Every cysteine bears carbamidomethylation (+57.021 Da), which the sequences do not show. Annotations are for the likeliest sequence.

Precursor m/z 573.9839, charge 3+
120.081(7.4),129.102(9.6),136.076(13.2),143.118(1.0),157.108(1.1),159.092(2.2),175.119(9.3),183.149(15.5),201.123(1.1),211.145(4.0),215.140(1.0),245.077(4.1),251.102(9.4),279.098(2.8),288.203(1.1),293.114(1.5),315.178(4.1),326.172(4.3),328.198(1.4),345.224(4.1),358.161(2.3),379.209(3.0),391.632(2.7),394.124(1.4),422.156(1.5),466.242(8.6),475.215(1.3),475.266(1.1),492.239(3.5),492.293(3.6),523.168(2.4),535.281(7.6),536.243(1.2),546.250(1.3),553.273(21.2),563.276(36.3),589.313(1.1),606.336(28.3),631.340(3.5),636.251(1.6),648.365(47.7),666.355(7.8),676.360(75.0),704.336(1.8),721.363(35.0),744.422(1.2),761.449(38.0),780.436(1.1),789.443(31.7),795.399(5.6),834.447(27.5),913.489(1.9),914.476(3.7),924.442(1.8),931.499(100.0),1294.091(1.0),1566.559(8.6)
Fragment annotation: 120.08 = immonium F; 157.11 = y1-18; 175.12 = y1; 183.15 = internal-LP-28; 211.15 = internal-LP; 288.20 = y2; 326.17 = internal-PLD; 328.20 = y3-17; 345.22 = y3; 475.22 = b4-17; 475.27 = y4-17; 492.24 = b4; 492.29 = y4; 535.28 = a5; 546.25 = b5-17; 563.28 = b5; 589.31 = y5-17; 606.34 = y5; 648.37 = a6; 676.36 = b6; 704.34 = y6-17; 721.36 = y6; 761.45 = a7; 789.44 = b7; 834.45 = y7; 913.49 = y8-18; 914.48 = y8-17; 931.50 = y8
Top candidate: RGMFALLPLDNFGLR
Assignment confidence: firm, 99%
Elemental formula: C79H126N22O19S
Calculated mass: 1718.9290 Da
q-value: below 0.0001
Protein match: Major egg antigen (A0A5K4F2D7)
Residues: 79-93
Neutral mass: 1718.930 Da
Residues the ladder does not order: R1-F4
Probable second peptide in the scan: DYDELYEEISSGFR, charge 3, m/z 574.92; its peaks: 279.10 = b2; 379.21 = y3; 394.12 = b3; 466.24 = y4; 523.17 = b4; 553.27 = y5; 636.25 = b5; 666.36 = y6; 795.40 = y7; 924.44 = y8

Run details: Organism of origin: Schistosoma mansoni. Sample details: material: esophageal fragment; time: adult, 45 days after mouse infection. For digestion, trypsin was used.